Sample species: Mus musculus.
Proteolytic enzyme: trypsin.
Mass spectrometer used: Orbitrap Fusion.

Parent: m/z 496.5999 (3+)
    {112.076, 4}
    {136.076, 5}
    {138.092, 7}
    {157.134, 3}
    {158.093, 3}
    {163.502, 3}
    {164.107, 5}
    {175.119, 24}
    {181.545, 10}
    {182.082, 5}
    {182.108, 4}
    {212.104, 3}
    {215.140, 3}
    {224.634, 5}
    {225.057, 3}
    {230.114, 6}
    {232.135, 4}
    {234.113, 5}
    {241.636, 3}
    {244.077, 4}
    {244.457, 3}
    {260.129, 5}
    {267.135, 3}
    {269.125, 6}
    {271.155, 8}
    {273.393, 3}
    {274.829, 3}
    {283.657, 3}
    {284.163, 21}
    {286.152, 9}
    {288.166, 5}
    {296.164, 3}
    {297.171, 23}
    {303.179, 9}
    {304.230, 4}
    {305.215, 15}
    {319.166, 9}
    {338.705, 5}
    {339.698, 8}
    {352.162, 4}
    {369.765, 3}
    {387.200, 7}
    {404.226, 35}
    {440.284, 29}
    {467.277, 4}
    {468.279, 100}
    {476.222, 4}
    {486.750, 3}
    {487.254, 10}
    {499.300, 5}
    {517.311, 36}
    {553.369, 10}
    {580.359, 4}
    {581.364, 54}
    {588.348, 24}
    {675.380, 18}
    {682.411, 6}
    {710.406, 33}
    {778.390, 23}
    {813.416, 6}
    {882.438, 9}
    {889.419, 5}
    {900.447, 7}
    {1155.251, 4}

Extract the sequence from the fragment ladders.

The precursor sits at m/z 496.5999 with charge 3+, so the neutral mass is 1486.778 Da.

y series, read from the C-terminus, starting from water plus a proton (19.018):
y1 175.119: +156.101 = R
y2 303.179: +128.060 = Q
y3 404.226: +101.047 = T
y4 517.311: +113.085 = L/I
y5 588.348: +71.037 = A
y6 675.380: +87.032 = S
y7 778.390: +103.010 = C
Delta mass, final y ion to intact peptide (MH+): 709.40 = an unresolved gap

b-ion series, N-terminus onward, starting at 1.007 (a proton):
b1 468.279: +467.272 = Y with the terminal +304.21
b2 581.364: +113.085 = L/I
b3 710.406: +129.042 = E
b4 813.416: +103.010 = C
b5 900.447: +87.031 = S

Calculated mass 1486.777 Da; matched peptide [+304.2071]-YLECSALTQR. The masses do not tell L from I, so that choice is not read from the ladders.

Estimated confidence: near certain, 99%
Fragment assignments: 175.119 -> y1; 303.179 -> y2; 404.226 -> y3; 517.311 -> y4; 588.348 -> y5; 675.380 -> y6; 778.390 -> y7; 468.279 -> b1; 581.364 -> b2; 710.406 -> b3; 813.416 -> b4; 900.447 -> b5; 158.093 -> y1-NH3; 286.152 -> y2-NH3; 387.200 -> y3-NH3; 499.300 -> y4-H2O; 889.419 -> y8-H2O; 882.438 -> b5-H2O; 440.284 -> a1; 553.369 -> a2; 682.411 -> a3; 212.104 -> internal TQ-H2O; 215.140 -> internal LT; 230.114 -> internal TQ; 136.076 -> immonium Y; 305.215 -> whole tag